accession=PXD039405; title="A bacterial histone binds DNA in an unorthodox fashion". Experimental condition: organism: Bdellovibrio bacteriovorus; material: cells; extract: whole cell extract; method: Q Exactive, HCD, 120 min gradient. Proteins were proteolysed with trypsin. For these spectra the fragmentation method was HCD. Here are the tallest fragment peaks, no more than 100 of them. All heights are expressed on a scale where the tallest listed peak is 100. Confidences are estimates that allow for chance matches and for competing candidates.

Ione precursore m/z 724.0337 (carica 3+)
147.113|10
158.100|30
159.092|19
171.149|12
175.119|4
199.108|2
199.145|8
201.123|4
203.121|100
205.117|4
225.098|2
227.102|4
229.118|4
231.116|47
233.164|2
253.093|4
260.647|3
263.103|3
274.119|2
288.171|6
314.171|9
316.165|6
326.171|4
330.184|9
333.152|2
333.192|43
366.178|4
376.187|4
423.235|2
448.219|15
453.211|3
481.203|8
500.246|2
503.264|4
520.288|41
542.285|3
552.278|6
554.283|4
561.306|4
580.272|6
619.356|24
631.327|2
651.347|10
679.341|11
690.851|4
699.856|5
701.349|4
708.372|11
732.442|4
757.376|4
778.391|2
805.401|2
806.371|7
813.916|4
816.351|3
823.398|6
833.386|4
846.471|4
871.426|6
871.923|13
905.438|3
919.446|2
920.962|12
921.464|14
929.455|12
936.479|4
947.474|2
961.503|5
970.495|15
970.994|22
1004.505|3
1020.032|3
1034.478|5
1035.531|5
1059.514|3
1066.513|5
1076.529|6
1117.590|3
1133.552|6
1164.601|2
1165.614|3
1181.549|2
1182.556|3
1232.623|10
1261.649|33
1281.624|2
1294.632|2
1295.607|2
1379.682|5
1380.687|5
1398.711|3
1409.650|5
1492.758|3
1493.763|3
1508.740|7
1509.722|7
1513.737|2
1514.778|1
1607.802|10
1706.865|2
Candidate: MVVVDIDHPEVLDFIDWK
Confidence: 99%
Modified residues: none; Elemental formula: C101H152N22O29S; Mass error: -1.1 ppm; Matched intensity: 63%; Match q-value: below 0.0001; Organism: Bdellovibrio bacteriovorus; Measured neutral mass: 2169.079 Da
What each peak is: y1 147.113, W immonium 159.092, VV-CO internal 171.149, PE-CO internal 199.108, VV internal 199.145, DI-CO internal 201.123, a2 203.121, DH-CO internal 225.098, PE internal 227.102, DI internal 229.118, b2 231.116, DH internal 253.093, DF internal 263.103, VVD internal 314.171, y2-NH3 316.165, PEV internal 326.171, b3 330.184, y2 333.192, IDH internal 366.178, LDF internal 376.187, y3 448.219, DIDH internal 481.203, PEVLD internal 554.283, y4 561.306, y10 2+ 631.327, y11-H2O 2+ 690.851, y11 2+ 699.856, PEVLDF internal 701.349, y5 708.372, y12 2+ 757.376, b14 2+ 805.401, y6-NH3 806.371, y13 2+ 813.916, y6 823.398, y14 2+ 871.426, y14 2+ iso1 871.923, b16 2+ 919.446, y15 2+ 920.962, y15 2+ iso1 921.464, y7 936.479, y16 2+ 970.495, y16 2+ iso1 970.994, y17 2+ 1020.032, y9 1164.601, y10 1261.649, y11-H2O 1380.687, y11 1398.711, y12 1513.737